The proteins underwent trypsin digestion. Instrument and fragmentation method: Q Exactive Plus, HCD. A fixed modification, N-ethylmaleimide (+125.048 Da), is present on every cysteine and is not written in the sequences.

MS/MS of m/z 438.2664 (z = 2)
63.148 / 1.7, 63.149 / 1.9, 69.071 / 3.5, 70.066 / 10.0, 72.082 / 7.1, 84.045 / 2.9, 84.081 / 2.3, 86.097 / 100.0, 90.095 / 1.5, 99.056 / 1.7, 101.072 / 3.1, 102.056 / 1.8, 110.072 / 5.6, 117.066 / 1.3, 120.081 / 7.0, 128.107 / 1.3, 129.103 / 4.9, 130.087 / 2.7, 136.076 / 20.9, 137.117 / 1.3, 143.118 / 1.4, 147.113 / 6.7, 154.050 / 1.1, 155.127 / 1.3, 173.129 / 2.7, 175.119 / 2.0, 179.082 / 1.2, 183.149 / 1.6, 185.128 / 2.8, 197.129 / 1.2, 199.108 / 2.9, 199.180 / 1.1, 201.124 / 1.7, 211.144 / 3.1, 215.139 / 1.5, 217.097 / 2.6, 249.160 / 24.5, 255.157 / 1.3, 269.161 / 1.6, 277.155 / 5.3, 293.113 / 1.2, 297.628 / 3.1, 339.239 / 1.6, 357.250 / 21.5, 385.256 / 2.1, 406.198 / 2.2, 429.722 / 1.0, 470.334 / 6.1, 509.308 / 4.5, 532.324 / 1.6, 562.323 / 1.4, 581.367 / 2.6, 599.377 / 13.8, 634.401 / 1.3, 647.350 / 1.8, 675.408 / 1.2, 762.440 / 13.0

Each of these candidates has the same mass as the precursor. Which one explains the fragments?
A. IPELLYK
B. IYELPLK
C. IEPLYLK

B. Per candidate, the matched b and y ions number 3 for A, 7 for B and 2 for C.

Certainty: high
Fragment annotation: y_1+ at 147.113, y_3+ at 357.250, y_4+ at 470.334, y_5+ at 599.377, y_6+ at 762.440, b_2+ at 277.155, b_3+ at 406.198, y_1-H2O+ at 129.103, y_1-NH3+ at 130.087, y_3-H2O+ at 339.239, y_5-H2O+ at 581.367, a_2+ at 249.160, int. LP-CO at 183.149, int. LP at 211.144, int. YE at 293.113, imm(P) at 70.066, imm(E-H2O) at 84.045, imm(K-NH3) at 84.081, imm(L/I) at 86.097, imm(E) at 102.056, imm(Y) at 136.076